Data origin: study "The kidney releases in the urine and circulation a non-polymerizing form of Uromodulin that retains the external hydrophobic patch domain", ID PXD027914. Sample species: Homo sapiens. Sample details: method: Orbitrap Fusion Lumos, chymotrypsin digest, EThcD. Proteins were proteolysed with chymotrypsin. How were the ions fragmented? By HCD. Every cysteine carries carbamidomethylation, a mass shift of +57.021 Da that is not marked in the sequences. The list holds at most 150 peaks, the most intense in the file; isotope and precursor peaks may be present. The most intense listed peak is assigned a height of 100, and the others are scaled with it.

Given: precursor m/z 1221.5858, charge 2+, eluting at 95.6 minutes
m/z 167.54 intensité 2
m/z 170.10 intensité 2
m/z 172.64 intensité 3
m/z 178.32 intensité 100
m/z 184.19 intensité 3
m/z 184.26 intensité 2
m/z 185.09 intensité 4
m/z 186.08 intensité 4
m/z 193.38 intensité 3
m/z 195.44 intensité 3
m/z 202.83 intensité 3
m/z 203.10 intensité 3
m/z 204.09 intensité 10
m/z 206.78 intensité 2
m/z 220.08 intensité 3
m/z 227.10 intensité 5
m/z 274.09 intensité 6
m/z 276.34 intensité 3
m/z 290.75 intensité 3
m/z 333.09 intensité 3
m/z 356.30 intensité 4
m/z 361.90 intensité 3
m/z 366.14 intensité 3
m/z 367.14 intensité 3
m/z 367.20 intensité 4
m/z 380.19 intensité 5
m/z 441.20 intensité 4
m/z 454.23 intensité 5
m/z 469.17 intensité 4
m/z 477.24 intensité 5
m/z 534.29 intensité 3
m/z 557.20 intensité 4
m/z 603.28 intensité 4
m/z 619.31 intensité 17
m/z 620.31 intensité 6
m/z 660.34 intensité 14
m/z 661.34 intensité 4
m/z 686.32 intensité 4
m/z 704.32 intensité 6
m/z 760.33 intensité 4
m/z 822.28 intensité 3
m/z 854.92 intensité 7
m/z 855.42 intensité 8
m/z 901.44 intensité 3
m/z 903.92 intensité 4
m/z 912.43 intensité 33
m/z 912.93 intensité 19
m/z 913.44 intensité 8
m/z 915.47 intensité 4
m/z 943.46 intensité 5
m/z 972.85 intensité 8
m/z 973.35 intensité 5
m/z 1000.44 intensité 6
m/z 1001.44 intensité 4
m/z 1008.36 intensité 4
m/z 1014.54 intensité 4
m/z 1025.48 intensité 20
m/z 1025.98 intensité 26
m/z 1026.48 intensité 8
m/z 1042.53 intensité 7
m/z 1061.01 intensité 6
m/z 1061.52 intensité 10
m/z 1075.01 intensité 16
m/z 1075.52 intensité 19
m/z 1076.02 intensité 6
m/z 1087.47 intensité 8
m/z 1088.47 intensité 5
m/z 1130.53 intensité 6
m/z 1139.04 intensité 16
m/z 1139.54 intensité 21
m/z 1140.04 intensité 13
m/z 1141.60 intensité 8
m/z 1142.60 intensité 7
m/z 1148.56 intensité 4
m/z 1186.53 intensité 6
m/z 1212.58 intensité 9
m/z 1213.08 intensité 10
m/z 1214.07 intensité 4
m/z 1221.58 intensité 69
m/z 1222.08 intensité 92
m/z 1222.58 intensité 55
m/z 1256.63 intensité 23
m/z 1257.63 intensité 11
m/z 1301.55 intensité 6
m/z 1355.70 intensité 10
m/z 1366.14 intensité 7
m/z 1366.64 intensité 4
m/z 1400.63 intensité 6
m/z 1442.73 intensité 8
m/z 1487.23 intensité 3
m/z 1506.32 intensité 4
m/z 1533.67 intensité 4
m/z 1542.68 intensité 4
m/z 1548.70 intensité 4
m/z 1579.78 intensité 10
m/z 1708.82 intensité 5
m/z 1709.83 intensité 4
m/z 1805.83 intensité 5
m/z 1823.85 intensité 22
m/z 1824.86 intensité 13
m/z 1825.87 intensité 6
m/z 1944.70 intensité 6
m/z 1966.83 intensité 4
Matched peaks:
619.31 → y5
1000.44 → y8
1087.47 → y9
1186.53 → y10
1301.55 → y11
1400.63 → y12
943.46 → b8
1042.53 → b9
1141.60 → b10
1256.63 → b11
1355.70 → b12
1442.73 → b13
1579.78 → b14
1708.82 → b15
854.92 → b15(2+)
1823.85 → b16
912.43 → b16(2+)
1025.48 → b18(2+)
1075.01 → b19(2+)
1139.04 → b20(2+)
903.92 → b16-17(2+)
1130.53 → b20-17(2+)
915.47 → a8
1014.54 → a9
1212.58 → prec-18(2+)
1221.58 → prec(2+)
227.10 → int(PE)
441.20 → int(DPEV)
454.23 → int(PEVQ)
469.17 → int(SHED)
686.32 → int(PEVTCV)
620.31 → y5 isotope
855.42 → b15(2+) isotope
912.93 → b16(2+) isotope
913.44 → b16(2+) 2nd isotope
1001.44 → y8 isotope
1025.98 → b18(2+) isotope
1026.48 → b18(2+) 2nd isotope
1075.52 → b19(2+) isotope
1076.02 → b19(2+) 2nd isotope
1088.47 → y9 isotope
1139.54 → b20(2+) isotope
1140.04 → b20(2+) 2nd isotope
1142.60 → b10 isotope
1213.08 → prec-18(2+) isotope
1222.08 → prec(2+) isotope
1222.58 → prec(2+) 2nd isotope
1257.63 → b11 isotope
1709.83 → b15 isotope
1824.86 → b16 isotope
1825.87 → b16 2nd isotope
Interpretation: RTPEVTCVVVDVSHEDPEVQF
Probability correct: 99%
Mods: only the fixed ones | Precursor mass error: +1.5 ppm | Bonds covered: 12 of 20 | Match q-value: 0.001 | Measured neutral mass: 2441.157 Da